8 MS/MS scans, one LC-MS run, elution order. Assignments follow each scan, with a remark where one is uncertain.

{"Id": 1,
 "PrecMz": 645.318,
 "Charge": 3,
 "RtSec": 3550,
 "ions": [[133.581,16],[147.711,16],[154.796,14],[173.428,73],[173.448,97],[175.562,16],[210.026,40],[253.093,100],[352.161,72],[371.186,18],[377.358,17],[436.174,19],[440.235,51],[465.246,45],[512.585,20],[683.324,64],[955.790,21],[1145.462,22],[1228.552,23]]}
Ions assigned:
253.093 → b2
352.161 → b3
440.235 → y3
465.246 → b4
683.324 → y5
1228.552 → y10
Best candidate: DHVLLQSEDTIQDHQR (high)
PTMs: none
Calculated monoisotopic mass: 1932.9290 Da
Cleavages seen: 6 of 15
Neutral mass: 1932.932 Da

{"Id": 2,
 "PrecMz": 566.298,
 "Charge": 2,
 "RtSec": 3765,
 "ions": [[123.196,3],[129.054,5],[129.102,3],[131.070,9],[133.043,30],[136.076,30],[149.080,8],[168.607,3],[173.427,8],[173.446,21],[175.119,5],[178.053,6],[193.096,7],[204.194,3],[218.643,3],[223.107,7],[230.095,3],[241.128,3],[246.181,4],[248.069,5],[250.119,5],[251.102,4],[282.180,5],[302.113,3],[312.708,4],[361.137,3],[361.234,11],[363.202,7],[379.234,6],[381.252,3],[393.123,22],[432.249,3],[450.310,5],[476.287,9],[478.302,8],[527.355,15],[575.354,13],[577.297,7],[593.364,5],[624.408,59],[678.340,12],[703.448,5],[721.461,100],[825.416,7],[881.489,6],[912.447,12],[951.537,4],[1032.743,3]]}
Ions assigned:
129.102 → y1-18
133.043 → imm. C(cam)
136.076 → imm. Y
223.107 → a2
246.181 → y2
248.069 → int. SC[Carbamidomethyl]
251.102 → b2
282.180 → int. PAL
312.708 → y6^2
361.234 → y7^2
363.202 → int. PPPA
379.234 → int. PPAL
381.252 → int. PALV
393.123 → b3-18
476.287 → int. PPPAL
478.302 → int. PPALV
527.355 → y5
575.354 → int. PPPALV
624.408 → y6
721.461 → y7
881.489 → y8
Best candidate: YSC[Carbamidomethyl]PPPALVK (very high)
PTMs: carbamidomethylation on C3
Calculated monoisotopic mass: 1130.5794 Da
Cleavages seen: 5 of 9
Neutral mass: 1130.581 Da

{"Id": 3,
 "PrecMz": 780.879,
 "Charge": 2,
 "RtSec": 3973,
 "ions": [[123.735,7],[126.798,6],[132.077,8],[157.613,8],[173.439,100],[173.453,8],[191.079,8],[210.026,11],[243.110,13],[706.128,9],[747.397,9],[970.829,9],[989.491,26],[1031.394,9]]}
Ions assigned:
243.110 → b2
747.397 → y6
989.491 → y8
Best candidate: NQDTINQLQEETK (high)
PTMs: none
Calculated monoisotopic mass: 1559.7427 Da
Cleavages seen: 3 of 12
Neutral mass: 1559.743 Da

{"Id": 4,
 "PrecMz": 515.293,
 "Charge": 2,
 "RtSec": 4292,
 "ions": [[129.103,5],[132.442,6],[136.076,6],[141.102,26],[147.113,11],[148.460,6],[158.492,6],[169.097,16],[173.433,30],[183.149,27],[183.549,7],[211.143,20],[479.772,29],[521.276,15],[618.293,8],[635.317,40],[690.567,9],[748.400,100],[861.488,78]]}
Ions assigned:
129.103 → y1-18
141.102 → a2
147.113 → y1
169.097 → b2
183.149 → int. PL-28
211.143 → int. PL
479.772 → y8^2
521.276 → y4
618.293 → y5-17
635.317 → y5
748.400 → y6
861.488 → y7
Best candidate: APLLNC[Carbamidomethyl]TLK (very high)
PTMs: carbamidomethylation on C6
Calculated monoisotopic mass: 1028.5689 Da
Cleavages seen: 6 of 8
Neutral mass: 1028.571 Da

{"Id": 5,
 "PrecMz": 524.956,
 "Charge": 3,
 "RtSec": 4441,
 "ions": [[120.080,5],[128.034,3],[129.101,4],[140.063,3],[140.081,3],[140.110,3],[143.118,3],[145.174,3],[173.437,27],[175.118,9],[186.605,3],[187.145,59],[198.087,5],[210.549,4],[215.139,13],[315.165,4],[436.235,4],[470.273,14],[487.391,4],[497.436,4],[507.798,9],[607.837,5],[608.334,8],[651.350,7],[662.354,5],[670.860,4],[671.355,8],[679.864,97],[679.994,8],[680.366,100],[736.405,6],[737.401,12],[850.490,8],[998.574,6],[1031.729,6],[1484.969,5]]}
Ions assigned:
120.080 → imm. F
175.118 → y1
187.145 → a2
215.139 → b2
470.273 → y4
507.798 → y8^2
607.837 → y10^2
651.350 → y11^2
670.860 → y12-18^2
671.355 → y12-17^2
679.864 → y12^2
680.366 → y12^2+i
736.405 → y13^2
737.401 → y6-17
850.490 → y7-17
Best candidate: TLGSAEFLQRPPTR (very high)
PTMs: none
Calculated monoisotopic mass: 1571.8420 Da
Cleavages seen: 7 of 13
Neutral mass: 1571.846 Da

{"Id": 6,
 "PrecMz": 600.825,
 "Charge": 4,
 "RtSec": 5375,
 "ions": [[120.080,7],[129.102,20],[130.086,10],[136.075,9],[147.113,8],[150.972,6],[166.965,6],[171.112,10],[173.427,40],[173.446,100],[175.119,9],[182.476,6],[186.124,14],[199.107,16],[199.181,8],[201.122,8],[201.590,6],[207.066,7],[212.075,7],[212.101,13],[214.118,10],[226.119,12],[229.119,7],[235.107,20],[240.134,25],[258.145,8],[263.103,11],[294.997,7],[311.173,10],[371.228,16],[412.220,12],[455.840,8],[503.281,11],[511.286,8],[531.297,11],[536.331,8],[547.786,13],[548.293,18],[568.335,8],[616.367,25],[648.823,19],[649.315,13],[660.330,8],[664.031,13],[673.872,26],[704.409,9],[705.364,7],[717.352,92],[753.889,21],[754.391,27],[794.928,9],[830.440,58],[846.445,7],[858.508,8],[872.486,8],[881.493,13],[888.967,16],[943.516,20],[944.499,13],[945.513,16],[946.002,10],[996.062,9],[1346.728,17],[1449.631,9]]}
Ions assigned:
129.102 → y1-18
130.086 → y1-17
136.075 → imm. Y
147.113 → y1
171.112 → a2
199.107 → b2
412.220 → b4
503.281 → y4
511.286 → b5
616.367 → y5
673.872 → y11^2
794.928 → y13^2
858.508 → y7
945.513 → y16^2
1346.728 → y11
Best candidate: TPNVVEATNKPDLYNKLENLK (high)
PTMs: none
Calculated monoisotopic mass: 2399.2696 Da
Cleavages seen: 9 of 20
Neutral mass: 2399.271 Da
Looks chimeric with: GSLLLGEVQER (2+), giving y1 175.119, b3 258.145, b4 371.228, y5 660.330, y6 717.352, y7 830.440, y8 943.516

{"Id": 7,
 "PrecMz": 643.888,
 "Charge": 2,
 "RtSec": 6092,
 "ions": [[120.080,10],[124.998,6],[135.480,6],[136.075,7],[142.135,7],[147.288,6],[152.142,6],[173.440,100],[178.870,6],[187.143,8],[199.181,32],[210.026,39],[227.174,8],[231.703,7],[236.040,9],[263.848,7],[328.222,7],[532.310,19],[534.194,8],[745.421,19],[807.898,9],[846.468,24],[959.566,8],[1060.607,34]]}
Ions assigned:
199.181 → a2
227.174 → b2
328.222 → b3
532.310 → y6
745.421 → y8
846.468 → y9
959.566 → y10
1060.607 → y11
Best candidate: IITLTNVGGLGTK (high)
PTMs: none
Calculated monoisotopic mass: 1285.7606 Da
Cleavages seen: 5 of 12
Neutral mass: 1285.761 Da

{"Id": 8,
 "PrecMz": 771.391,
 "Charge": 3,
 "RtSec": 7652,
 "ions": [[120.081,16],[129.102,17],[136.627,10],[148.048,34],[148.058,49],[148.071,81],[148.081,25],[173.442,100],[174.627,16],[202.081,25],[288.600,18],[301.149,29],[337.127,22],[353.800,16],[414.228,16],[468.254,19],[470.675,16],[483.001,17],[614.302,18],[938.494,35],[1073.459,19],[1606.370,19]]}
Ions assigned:
120.081 → imm. F
129.102 → y1-18
202.081 → b2
301.149 → b3
414.228 → b4
468.254 → y4
938.494 → y10
Best candidate: SNVLLQGASQASSMGTAGLASFSK (low)
Neutral mass: 2311.151 Da

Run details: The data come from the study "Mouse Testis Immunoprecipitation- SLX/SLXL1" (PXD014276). The sample was prepared from Mus musculus. The sample: material: testis lysate; treatment: SLX/SLXL1 antibody immunoprecipitation. For digestion, trypsin was used. Fragmentation was done with HCD.